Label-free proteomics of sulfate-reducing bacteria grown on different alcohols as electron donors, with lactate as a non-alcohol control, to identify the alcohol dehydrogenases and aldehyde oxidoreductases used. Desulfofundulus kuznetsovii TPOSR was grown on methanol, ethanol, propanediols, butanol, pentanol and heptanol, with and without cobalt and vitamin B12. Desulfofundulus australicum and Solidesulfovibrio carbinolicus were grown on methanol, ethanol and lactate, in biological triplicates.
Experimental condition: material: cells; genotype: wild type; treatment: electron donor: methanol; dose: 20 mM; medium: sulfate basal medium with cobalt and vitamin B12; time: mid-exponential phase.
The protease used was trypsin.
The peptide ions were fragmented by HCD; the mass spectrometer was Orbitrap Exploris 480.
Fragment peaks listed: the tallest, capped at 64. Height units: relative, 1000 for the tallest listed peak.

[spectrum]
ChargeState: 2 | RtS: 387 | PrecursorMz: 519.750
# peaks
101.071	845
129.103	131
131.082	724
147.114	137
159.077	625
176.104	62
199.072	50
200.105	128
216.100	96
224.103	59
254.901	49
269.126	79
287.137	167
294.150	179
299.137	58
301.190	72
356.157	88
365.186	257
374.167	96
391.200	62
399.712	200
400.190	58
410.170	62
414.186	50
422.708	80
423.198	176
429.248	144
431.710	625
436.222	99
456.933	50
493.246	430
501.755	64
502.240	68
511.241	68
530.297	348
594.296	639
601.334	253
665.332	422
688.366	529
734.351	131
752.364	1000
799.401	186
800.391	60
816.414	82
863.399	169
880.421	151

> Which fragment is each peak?
101.071 (imm. Q); 129.103 (y1-H2O+); 131.082 (a2+); 147.114 (y1+); 159.077 (b2+); 200.105 (int(AQ)); 216.100 (int(QS)); 269.126 (b3-H2O+); 287.137 (b3+); 294.150 (y2+); 301.190 (y3-CH4SO+); 356.157 (b4-H2O+); 365.186 (y3+); 374.167 (b4+); 429.248 (y5-CH4SO+); 431.710 (y9-H2O++); 436.222 (y4+); 493.246 (y5+); 511.241 (p-NH3++); 530.297 (y6-CH4SO+); 594.296 (y6+); 601.334 (y7-CH4SO+); 665.332 (y7+); 688.366 (y8-CH4SO+); 734.351 (y8-H2O+); 752.364 (y8+); 863.399 (y9-NH3+); 880.421 (y9+)

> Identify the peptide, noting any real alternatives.
* SAQSATGAAM[+15.9949]K (0.99)

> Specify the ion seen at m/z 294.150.
The ion y2+ accounts for m/z 294.150: the last 2 residues (MK), charge 1+.

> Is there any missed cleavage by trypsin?
None present.

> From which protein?
Heterodisulfide reductase subunit A (C3Y92_17700, A0A4P6I4P8, Solidesulfovibrio carbinolicus), residues 395 to 405.